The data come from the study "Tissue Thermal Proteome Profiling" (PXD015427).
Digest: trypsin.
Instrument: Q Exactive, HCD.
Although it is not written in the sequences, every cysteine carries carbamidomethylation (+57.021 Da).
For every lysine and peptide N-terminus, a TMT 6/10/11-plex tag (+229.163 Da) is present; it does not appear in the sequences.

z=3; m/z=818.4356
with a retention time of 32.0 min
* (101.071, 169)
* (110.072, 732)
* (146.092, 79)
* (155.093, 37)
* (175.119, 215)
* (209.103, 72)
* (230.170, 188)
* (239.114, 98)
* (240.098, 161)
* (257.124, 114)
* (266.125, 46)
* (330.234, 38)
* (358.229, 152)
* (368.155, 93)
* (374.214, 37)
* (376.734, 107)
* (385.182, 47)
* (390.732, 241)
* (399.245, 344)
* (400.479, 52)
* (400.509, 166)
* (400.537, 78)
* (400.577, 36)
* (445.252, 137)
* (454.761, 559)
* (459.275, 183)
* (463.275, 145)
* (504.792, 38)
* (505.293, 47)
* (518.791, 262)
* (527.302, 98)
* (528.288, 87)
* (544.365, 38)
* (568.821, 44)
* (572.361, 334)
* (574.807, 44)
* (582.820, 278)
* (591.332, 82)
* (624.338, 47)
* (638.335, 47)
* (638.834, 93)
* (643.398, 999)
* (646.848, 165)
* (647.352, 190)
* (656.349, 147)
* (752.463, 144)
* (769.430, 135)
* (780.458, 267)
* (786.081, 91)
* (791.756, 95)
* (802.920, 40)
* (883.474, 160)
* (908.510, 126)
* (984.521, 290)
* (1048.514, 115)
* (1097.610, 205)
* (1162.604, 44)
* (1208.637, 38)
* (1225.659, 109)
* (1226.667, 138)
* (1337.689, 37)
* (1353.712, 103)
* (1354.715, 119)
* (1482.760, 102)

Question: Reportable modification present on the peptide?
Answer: Yes, the peptide carries oxidation on M15.

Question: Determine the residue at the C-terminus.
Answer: Residue: arginine (R).

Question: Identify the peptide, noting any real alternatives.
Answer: QTIAHQQQQLTNLQM(ox)AAQR (very high, 99%)

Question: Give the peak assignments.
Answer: 101.071 = imm(Q) | 110.072 = imm(H) | 175.119 = y1+ | 209.103 = internal AH | 230.170 = cleaved tag | 257.124 = internal QQ | 266.125 = internal HQ | 330.234 = a1+ | 358.229 = b1+ | 374.214 = y3+ | 385.182 = internal QQQ | 390.732 = b5++ | 445.252 = y4+ | 454.761 = b6++ | 459.275 = b2+ | 518.791 = b7++ | 528.288 = y5-CH4SO+ | 544.365 = a3+ | 572.361 = b3+ | 582.820 = b8++ | 638.335 = b9-NH3++ | 643.398 = b4+ | 646.848 = b9++ | 647.352 = b9++ isotope | 656.349 = y6-CH4SO+ | 752.463 = a5+ | 769.430 = y7-CH4SO+ | 780.458 = b5+ | 883.474 = y8-CH4SO+ | 908.510 = b6+ | 984.521 = y9-CH4SO+ | 1048.514 = y9+ | 1097.610 = y10-CH4SO+ | 1225.659 = y11-CH4SO+ | 1226.667 = y11-CH4SO+ isotope

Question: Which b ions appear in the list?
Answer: b1, b2, b3, b4, b5, b6, b7, b8 and b9.

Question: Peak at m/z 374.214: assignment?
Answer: Ion: y3+. m/z: 374.214. Corresponds to the last 3 residues (AQR), charge 1+.

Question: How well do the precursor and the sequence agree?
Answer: That is an error of +1.7 ppm, since the calculated m/z is 818.4342.

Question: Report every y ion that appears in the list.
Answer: y1, y3, y4 and y9.